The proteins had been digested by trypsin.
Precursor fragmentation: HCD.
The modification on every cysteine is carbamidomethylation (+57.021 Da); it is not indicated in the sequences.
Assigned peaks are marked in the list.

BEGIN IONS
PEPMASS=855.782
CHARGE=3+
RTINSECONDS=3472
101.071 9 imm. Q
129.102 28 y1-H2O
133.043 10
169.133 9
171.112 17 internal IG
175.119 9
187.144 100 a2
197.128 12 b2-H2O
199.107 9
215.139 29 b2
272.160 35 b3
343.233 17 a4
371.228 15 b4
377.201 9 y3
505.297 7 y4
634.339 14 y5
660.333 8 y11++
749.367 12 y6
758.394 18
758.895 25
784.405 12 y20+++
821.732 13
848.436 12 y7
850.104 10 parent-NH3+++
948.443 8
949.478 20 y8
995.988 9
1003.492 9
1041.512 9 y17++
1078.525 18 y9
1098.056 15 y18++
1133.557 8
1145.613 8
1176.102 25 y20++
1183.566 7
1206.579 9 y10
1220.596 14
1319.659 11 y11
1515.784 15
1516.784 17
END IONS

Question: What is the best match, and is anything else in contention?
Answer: TIGVIDKEKDFLQETVDEKTEK 99%